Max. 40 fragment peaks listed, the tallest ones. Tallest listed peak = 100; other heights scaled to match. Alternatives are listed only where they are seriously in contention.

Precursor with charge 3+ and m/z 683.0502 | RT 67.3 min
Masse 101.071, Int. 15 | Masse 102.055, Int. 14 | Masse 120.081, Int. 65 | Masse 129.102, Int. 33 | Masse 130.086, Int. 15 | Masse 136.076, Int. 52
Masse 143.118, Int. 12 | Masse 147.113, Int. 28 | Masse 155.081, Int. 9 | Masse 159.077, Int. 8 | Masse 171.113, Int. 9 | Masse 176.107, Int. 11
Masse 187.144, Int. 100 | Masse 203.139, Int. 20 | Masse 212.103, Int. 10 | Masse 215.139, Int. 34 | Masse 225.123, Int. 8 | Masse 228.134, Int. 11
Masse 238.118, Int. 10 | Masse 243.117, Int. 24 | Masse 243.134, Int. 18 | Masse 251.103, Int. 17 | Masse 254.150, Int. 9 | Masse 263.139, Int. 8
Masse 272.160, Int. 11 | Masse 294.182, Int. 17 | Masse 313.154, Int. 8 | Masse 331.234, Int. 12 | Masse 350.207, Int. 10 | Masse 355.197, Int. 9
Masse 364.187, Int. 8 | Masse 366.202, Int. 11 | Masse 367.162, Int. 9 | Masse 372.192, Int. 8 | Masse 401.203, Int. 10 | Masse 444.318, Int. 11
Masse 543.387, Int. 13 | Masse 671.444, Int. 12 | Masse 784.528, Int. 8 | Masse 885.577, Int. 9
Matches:
1) TITGLEPGTEYTIQVIAIK (prob. 90%)
Mods: none; Molecular formula: C93H155N21O30; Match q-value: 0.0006; From protein: Fibronectin (FN1, Q28377); Species: Equus caballus; Precursor neutral mass: 2046.129 Da; Peptide ends: one end was not made by the enzyme
Ion assignments:
ion	m/z
imm(Q)	101.07
imm(E)	102.06
y1-H2O	129.10
y1-NH3	130.09
imm(Y)	136.08
internal-GL-CO	143.12
y1	147.11
internal-PG	155.08
internal-TG	159.08
internal-GL	171.11
a2	187.14
b2	215.14
internal-LE-H2O	225.12
internal-QV	228.13
internal-LE	243.13
internal-ITG-H2O	254.15
internal-ITG	272.16
y3	331.23
b4-H2O	355.20
internal-TGLE	401.20
y4	444.32
y5	543.39
y6	671.44
y7	784.53
y8	885.58

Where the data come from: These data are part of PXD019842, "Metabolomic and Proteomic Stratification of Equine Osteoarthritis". Sample organism: Equus caballus. Conditions of this sample: material: synovial fluid; extract: ProteoMiner depleted. Proteins were cut into peptides with trypsin. Spectra from Q Exactive.